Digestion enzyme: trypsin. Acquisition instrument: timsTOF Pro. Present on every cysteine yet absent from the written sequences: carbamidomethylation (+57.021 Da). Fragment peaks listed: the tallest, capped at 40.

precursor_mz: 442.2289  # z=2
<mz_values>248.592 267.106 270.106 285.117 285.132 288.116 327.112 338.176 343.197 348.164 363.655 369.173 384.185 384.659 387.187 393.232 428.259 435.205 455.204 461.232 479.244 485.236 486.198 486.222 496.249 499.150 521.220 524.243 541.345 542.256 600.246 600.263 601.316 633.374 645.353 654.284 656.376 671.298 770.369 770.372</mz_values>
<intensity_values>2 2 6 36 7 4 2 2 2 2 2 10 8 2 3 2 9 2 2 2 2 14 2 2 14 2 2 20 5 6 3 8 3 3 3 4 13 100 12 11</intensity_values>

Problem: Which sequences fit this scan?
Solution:
1. LVADTVHE, 0.99

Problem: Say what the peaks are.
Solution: 267.106 y2-H2O+, 270.106 int ADT-H2O, 285.117 y2+, 288.116 int ADT, 384.185 y3+, 387.187 int VADT, 485.236 y4+, 600.263 y5+, 671.298 y6+, 770.369 y7+

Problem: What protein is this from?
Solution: Parvulin-like PPIase (CCNA_01971, A0A0H3C975), residues 113 to 120.

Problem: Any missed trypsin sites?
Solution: None.

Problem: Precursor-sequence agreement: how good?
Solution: Theoretical m/z = 442.2296, thus error = -1.6 ppm.

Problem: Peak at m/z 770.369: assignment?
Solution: Identity of m/z 770.369: y7+ - the last 7 residues (VADTVHE), charge 1+.